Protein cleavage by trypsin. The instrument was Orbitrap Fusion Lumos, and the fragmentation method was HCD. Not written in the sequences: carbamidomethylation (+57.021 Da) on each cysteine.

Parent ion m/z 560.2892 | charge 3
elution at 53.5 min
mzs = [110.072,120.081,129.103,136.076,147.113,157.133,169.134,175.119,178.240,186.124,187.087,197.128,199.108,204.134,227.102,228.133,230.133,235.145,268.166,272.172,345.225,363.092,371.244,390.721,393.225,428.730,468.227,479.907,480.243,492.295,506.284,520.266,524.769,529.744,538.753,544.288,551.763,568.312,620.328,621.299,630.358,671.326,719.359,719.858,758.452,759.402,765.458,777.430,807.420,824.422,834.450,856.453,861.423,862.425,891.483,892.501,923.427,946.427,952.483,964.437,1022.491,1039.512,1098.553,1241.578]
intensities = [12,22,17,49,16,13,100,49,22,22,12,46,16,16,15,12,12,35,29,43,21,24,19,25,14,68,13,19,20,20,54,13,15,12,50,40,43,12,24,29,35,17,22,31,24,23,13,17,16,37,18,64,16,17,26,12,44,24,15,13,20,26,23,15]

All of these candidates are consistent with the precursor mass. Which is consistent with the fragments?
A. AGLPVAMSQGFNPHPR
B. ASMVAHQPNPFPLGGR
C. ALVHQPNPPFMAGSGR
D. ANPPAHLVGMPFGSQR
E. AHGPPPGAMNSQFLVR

Answer: A, AGLPVAMSQGFNPHPR. b and y ions matched to peaks: 11 for A, 1 for B, 1 for C, 1 for D and 1 for E.

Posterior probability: 0.99
Peak identities: y1 175.119 | y2 272.172 | y4 506.284 | y5 620.328 | y7 824.422 | y8 952.483 | y9 1039.512 | y9^2 520.266 | y11 1241.578 | y11^2 621.299 | y13^2 719.359 | y13^3 479.907 | y8-NH3^2 468.227 | y9-NH3 1022.491 | internal GLP 268.166 | immonium H 110.072 | immonium F 120.081 | y13^3 M+1 480.243 | y13^2 M+1 719.858